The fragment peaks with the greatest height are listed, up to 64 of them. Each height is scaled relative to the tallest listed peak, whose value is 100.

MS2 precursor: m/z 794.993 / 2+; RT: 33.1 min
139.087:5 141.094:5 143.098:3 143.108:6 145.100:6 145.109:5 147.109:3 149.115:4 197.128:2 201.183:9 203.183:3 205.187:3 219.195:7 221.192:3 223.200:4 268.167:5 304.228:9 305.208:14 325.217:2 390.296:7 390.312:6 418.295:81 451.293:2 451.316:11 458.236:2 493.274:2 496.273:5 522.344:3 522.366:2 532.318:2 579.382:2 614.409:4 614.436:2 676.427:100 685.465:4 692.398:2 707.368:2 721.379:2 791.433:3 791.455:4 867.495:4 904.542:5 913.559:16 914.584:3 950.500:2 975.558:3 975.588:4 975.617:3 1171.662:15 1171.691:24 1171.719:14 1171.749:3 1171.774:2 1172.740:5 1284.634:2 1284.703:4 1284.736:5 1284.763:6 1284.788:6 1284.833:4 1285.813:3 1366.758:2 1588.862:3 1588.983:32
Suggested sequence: [iTRAQ8plex]-LPVALDPGAK[iTRAQ8plex], almost certain
PTMs: an iTRAQ 8-plex tag on the N-terminus and an iTRAQ 8-plex tag on K10; Calculated monoisotopic mass: 1587.9810 Da; Intensity explained: 59%; Protein match: Dolichyl-diphosphooligosaccharide--protein glycosyltransferase subunit 1 (RPN1, A0ABI7X044); Protein positions: 117-126
Interpreted peaks:
- 451.316: y1
- 579.382: y3
- 676.427: y4
- 791.455: y5
- 904.542: y6
- 975.588: y7
- 1171.691: y9
- 418.295: b1
- 614.409: b3
- 685.465: b4
- 913.559: b6
- 390.296: a1
- 1588.983: precursor
- 197.128: PV internal
- 496.273: PVALD internal

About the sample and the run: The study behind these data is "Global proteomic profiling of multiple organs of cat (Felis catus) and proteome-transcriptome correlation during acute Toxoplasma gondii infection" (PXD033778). Organism(s): Felis catus. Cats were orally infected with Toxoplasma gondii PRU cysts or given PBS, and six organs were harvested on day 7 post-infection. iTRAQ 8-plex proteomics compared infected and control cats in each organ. Recorded for this sample: time: 7 days post-infection. The digestion used trypsin. Instrument of acquisition: TripleTOF 5600.